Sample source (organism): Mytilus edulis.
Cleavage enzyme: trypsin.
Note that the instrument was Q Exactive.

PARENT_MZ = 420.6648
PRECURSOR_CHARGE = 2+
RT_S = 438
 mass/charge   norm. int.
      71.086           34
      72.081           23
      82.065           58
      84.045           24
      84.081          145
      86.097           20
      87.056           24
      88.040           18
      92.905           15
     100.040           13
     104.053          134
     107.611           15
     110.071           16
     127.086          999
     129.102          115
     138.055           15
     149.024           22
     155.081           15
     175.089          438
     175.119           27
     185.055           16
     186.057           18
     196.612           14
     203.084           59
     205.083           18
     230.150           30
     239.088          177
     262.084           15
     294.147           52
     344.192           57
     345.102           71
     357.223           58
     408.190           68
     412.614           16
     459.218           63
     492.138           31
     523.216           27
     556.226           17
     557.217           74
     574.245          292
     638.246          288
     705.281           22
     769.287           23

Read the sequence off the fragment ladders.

The neutral mass of the precursor (m/z 420.6648, 2+) is 839.315 Da.

We read the y series from the C-terminus, starting from water plus a proton (19.018):
y2 294.147: +275.129 = a gap that fits F + Q, or K + M(+15.99) (order open)
y3 408.190: +114.043 = N
y4 523.216: +115.026 = D
y5 638.246: +115.030 = D
y6 769.287: +131.041 = M
From the final y ion to the whole peptide (MH+): 71.04 = A

Result: AMDDN{275.129}, incomplete where a mass is shown.

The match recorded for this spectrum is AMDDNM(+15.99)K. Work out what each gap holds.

- M(+15.99)K: calculated 275.130, observed 275.129
The whole peptide comes to 839.315 Da, against 839.315 measured.

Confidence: 0.99
Identified fragments: [(175.089, "a2"), (574.245, "y5-64"), (638.246, "y5"), (84.081, "immonium K-17"), (104.053, "immonium M"), (129.102, "y1-18"), (345.102, "DDN internal"), (408.190, "y3"), (459.218, "y4-64"), (203.084, "b2"), (344.192, "y3-64"), (294.147, "y2"), (492.138, "DDNM(+15.99) internal"), (230.150, "y2-64"), (523.216, "y4"), (87.056, "immonium N"), (769.287, "y6"), (705.281, "y6-64"), (88.040, "immonium D")]